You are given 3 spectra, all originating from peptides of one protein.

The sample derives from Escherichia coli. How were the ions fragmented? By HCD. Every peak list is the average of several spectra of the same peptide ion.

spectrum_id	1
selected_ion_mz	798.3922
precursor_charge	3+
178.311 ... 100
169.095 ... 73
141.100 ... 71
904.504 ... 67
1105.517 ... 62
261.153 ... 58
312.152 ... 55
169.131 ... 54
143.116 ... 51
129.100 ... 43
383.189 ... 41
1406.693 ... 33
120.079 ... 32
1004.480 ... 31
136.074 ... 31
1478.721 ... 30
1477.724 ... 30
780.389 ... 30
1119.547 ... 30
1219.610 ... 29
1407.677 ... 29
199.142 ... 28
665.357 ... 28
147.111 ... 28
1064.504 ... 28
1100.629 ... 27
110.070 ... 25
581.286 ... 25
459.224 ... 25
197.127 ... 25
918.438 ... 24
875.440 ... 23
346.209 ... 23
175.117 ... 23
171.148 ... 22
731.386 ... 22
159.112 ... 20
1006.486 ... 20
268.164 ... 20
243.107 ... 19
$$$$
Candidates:
#1 APVDFDTAVASTITSHDAGYINK, confident, 99%
Fragment ions: 169.095 (b2) | 141.100 (a2) | 1105.517 (y10) | 261.153 (y2) | 312.152 (int PVD) | 169.131 (int PV-CO) | 129.100 (y1-H2O) | 383.189 (b4) | 1406.693 (y13) | 120.079 (immonium F) | 1004.480 (y9) | 136.074 (immonium Y) | 1478.721 (y14 iso1) | 1477.724 (y14) | 780.389 (y7) | 1407.677 (y13 iso1) | 665.357 (y6) | 147.111 (y1) | 110.070 (immonium H) | 459.224 (y8^2+) | 197.127 (int PV) | 268.164 (b3)

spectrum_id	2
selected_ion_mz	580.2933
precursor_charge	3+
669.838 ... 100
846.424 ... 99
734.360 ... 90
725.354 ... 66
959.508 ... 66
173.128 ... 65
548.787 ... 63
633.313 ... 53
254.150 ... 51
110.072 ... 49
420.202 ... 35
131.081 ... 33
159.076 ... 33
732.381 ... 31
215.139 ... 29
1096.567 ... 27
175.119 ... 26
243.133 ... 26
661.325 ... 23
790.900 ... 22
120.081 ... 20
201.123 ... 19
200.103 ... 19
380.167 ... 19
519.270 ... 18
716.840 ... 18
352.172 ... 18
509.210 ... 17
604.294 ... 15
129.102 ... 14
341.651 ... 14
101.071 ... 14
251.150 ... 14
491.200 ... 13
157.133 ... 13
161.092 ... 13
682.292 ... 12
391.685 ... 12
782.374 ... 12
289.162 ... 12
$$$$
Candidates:
#1 ASIEGGQHLNVNVMNR, confident, 99%
Fragment ions: 669.838 (y12^2+) | 846.424 (y7) | 734.360 (y13^2+) | 725.354 (y13-H2O^2+) | 959.508 (y8) | 173.128 (int SI-CO) | 548.787 (y9^2+) | 633.313 (y5) | 254.150 (b3-H2O) | 110.072 (immonium H) | 420.202 (y3) | 131.081 (a2) | 159.076 (b2) | 732.381 (y6) | 215.139 (int IE-CO) | 1096.567 (y9) | 175.119 (y1) | 243.133 (int IE) | 661.325 (y12-NH3^2+) | 790.900 (y14^2+) | 201.123 (int SI) | 380.167 (int GGQH) | 519.270 (y4) | 101.071 (immonium Q) | 251.150 (int HL) | 289.162 (y2)

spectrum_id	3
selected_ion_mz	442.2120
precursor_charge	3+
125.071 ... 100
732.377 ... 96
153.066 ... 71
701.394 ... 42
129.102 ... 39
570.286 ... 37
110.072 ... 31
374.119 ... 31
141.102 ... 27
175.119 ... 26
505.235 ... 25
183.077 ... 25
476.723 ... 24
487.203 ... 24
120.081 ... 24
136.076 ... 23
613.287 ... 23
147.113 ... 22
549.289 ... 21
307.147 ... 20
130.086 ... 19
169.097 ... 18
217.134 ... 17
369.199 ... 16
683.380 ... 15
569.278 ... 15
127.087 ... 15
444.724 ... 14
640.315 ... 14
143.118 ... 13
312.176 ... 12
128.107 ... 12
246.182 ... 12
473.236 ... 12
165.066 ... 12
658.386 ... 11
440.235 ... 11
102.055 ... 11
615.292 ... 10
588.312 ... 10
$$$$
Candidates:
#1 APFGPGANPM(ox)HGR, confident, 99%
Fragment ions: 110.072 (immonium H) | 141.102 (a2) | 175.119 (y1) | 505.235 (y10^2+) | 476.723 (y9^2+) | 120.081 (immonium F) | 613.287 (y5) | 549.289 (y5-CH4SO) | 307.147 (y5^2+) | 169.097 (b2) | 369.199 (y3) | 444.724 (y9-CH4SO^2+) | 473.236 (y10-CH4SO^2+)

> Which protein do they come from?
Formate acetyltransferase 1 (pflB, P09373).

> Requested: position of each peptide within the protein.
APVDFDTAVASTITSHDAGYINK (70-92), APFGPGANPMHGR (628-640), ASIEGGQHLNVNVMNR (698-713).

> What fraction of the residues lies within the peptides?
They cover 7% of the protein, 52 of its 760 residues.